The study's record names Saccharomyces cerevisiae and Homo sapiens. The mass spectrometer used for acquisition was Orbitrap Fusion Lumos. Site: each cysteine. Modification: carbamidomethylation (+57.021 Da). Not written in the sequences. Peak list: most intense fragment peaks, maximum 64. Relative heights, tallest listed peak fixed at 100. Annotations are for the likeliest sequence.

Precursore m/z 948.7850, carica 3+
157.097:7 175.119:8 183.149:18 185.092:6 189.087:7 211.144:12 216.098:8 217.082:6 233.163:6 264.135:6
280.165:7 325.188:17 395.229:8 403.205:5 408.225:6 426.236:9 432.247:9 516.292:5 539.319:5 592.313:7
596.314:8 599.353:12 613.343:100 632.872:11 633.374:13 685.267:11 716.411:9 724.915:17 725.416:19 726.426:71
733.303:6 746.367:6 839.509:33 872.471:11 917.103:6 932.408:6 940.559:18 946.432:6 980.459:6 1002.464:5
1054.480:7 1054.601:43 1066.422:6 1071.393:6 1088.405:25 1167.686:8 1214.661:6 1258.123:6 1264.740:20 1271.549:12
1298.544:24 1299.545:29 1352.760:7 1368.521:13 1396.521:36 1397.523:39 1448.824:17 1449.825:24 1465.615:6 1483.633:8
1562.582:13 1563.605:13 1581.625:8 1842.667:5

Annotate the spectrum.
175.119 = y1 | 403.205 = y3 | 516.292 = y4 | 613.343 = y5 | 726.426 = y6 | 839.509 = y7 | 940.559 = y8 | 1054.601 = y9 | 1167.686 = y10 | 1264.740 = y11 | 632.872 = y11²⁺ | 1448.824 = y13 | 724.915 = y13²⁺ | 217.082 = b2 | 1396.521 = b12 | 596.314 = y5-NH3 | 1088.405 = b10-H3PO4 | 1298.544 = b12-H3PO4 | 1562.582 = b14-H2O | 189.087 = a2 | 1368.521 = a12 | 157.097 = internal PS-CO | 183.149 = internal PL-CO | 185.092 = internal PS | 211.144 = internal PL | 216.098 = internal NT | 325.188 = internal PLN | 395.229 = internal PLPS | 426.236 = internal PLNT | 539.319 = internal PLNTI | 633.374 = y11²⁺ M+1 | 725.416 = y13²⁺ M+1 | 1299.545 = b12-H3PO4 M+1 | 1397.523 = b12 M+1 | 1449.825 = y13 M+1 | 1563.605 = b14-H2O M+1

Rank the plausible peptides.
SEDGNNDRMS(+79.97)PLPSPLNTILPINNR (probable); alternatively S(+79.97)EDGNNDRMSPLPSPLNTILPINNR (outside chance)

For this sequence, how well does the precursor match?
Taking 948.7831 as the calculated m/z, the error equals +2.1 ppm.

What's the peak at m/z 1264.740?
m/z 1264.740 is y11: the last 11 residues (PLNTILPINNR), charge 1+.

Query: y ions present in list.
y1, y3, y4, y5, y6, y7, y8, y9, y10, y11 and y13.

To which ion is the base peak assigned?
The m/z 613.343 peak is y5, meaning the last 5 residues (PINNR), charge 1+.